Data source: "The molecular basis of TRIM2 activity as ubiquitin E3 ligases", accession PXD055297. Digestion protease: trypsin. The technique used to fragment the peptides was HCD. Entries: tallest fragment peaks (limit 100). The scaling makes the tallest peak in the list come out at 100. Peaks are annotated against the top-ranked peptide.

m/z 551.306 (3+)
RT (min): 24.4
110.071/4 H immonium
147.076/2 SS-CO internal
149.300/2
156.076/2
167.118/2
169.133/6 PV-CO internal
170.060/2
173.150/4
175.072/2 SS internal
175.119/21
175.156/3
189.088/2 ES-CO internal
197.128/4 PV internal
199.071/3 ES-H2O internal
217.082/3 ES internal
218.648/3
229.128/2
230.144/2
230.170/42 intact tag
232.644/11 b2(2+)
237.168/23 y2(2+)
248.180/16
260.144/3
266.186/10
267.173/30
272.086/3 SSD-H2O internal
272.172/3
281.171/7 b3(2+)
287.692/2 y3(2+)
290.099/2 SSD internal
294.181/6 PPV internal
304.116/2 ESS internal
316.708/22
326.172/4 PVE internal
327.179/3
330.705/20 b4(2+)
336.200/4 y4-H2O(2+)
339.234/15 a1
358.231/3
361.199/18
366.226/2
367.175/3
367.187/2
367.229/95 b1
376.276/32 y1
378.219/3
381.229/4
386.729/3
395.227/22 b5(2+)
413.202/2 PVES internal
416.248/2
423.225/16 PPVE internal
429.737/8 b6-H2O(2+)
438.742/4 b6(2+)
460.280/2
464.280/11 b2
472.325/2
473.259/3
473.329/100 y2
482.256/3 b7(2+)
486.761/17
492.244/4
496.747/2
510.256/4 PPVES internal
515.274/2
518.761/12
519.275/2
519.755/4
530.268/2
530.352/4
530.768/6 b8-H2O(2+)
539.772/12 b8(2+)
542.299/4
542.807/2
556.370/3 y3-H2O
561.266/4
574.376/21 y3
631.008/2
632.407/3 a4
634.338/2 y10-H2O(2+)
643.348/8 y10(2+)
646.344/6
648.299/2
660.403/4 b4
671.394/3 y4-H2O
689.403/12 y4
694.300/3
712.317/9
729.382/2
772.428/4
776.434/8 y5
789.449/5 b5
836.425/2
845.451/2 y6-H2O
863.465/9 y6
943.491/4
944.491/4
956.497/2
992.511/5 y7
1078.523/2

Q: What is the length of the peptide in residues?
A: It has 11 residues.

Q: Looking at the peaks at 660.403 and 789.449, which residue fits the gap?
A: The gap is 129.046, which matches glutamate (E), residue mass 129.043.

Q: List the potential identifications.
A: [+229.1629]-HPPVESSDTPK[+229.1629] [0.99]

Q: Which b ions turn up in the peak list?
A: b1, b2, b3, b4, b5, b6, b7 and b8.

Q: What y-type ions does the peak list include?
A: y1, y2, y3, y4, y5, y6, y7 and y10.

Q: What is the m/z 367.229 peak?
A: m/z 367.229: b1, the first residue (H), charge 1+.

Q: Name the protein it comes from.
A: DNA (cytosine-5)-methyltransferase 3A (Dnmt3a, O88508, Mus musculus), residues 54 to 64.